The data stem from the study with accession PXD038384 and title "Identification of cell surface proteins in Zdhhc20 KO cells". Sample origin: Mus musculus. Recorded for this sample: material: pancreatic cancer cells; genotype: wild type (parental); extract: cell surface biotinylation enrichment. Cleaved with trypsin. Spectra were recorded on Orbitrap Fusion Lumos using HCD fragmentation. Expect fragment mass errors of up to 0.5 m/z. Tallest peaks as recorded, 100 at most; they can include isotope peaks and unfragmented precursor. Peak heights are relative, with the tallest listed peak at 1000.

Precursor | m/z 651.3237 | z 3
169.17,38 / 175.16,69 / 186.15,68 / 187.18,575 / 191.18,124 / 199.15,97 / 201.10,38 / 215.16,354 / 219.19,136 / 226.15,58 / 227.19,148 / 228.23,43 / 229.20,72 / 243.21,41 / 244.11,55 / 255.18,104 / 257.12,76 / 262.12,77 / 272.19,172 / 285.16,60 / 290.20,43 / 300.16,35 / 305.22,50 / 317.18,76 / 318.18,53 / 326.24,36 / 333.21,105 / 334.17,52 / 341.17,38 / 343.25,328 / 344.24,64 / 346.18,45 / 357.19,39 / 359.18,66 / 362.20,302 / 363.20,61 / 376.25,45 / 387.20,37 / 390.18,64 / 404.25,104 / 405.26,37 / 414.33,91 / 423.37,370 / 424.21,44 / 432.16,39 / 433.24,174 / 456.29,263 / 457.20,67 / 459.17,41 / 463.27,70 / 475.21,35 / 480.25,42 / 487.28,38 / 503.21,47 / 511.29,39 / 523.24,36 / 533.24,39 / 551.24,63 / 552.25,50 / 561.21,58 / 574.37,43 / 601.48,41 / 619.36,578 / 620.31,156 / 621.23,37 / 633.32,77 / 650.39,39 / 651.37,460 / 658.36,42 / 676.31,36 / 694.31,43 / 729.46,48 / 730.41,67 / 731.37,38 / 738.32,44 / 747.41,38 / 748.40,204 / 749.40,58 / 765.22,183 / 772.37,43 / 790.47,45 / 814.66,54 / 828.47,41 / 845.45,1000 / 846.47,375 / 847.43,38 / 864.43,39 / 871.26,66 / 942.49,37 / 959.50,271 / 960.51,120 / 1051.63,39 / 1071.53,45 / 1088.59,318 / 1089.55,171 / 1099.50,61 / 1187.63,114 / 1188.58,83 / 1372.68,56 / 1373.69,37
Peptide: DVFAFGGAVENPEYLAPR - 99%
Modifications: none | Elemental formula: C90H130N22O27 | Calculated monoisotopic mass: 1950.9476 Da | Precursor error: +0.9 ppm | Cleavages seen: 15 of 17 | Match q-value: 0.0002 | From protein: Receptor tyrosine-protein kinase erbB-2 (Erbb2, P70424) | Position in protein: 1184-1201 | Observed mass: 1950.949 Da
Peak identities:
- 175.16: y(1)
- 187.18: a(2)
- 215.16: b(2)
- 255.18: y(2)-NH3
- 272.19: y(2)
- 326.24: y(3)-NH3
- 343.25: y(3)
- 362.20: b(3)
- 363.20: b(3) isotope
- 423.37: y(7)(2+)
- 433.24: b(4)
- 456.29: y(4)
- 457.20: y(4) isotope
- 619.36: y(5)
- 620.31: y(5) isotope
- 676.31: b(7)-H2O
- 694.31: b(7)
- 730.41: y(6)-H2O
- 747.41: b(8)-H2O
- 748.40: y(6)
- 749.40: y(6) isotope
- 828.47: y(7)-NH3
- 845.45: y(7)
- 846.47: y(7) isotope
- 864.43: b(9)
- 942.49: y(8)-NH3
- 959.50: y(8)
- 960.51: y(8) isotope
- 1088.59: y(9)
- 1187.63: y(10)
- 1188.58: y(10) isotope
- 1372.68: y(13)
- 1373.69: y(13) isotope